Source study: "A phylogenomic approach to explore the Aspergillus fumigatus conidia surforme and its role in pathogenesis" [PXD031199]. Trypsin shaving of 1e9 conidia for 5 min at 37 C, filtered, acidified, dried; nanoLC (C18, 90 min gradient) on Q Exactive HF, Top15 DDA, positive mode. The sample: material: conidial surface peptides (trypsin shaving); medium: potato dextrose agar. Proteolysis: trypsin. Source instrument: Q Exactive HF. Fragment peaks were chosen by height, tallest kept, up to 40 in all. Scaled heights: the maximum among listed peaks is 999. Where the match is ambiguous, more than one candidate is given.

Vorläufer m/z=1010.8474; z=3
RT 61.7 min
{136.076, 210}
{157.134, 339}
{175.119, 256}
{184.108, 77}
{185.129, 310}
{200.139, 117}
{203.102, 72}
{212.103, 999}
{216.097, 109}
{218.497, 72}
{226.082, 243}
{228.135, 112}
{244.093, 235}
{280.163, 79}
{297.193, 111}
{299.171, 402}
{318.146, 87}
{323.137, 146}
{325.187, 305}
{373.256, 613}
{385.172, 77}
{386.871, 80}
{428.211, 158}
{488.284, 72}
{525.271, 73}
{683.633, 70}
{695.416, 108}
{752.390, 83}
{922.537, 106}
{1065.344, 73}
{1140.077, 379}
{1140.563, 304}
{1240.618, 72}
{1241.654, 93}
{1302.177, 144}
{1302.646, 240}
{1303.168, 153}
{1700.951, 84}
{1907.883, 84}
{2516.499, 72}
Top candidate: ALNEPNIPGGVSEAGLRDYYNQIADVVR
Probability: 90%
Modified residues: none; Chemical formula: C132H208N38O44; Error: -0.1 ppm; Share of listed intensity explained: 73%; Bonds covered: 10 of 27; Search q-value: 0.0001; Source protein: Probable glucan 1,3-beta-glucosidase A (exgA, Q4WK60); Residues: 208-235; Observed mass: 3029.520 Da; Order not fixed by the main ion series: A1-L2, N6-I7, P8-D18, Y19-I23
Assigned peaks: 136.076 [imm(Y)], 157.134 [a2], 175.119 [y1], 184.108 [internal PN-CO], 185.129 [b2], 200.139 [internal LN-CO], 212.103 [internal PN], 216.097 [internal NE-CO], 226.082 [internal NE-H2O], 228.135 [internal LN], 244.093 [internal NE], 280.163 [y5++], 299.171 [b3], 325.187 [internal PNI], 373.256 [y3], 428.211 [b4], 488.284 [y4], 525.271 [b5], 752.390 [b7], 1140.077 [y21++], 1240.618 [y10], 1302.177 [y24++]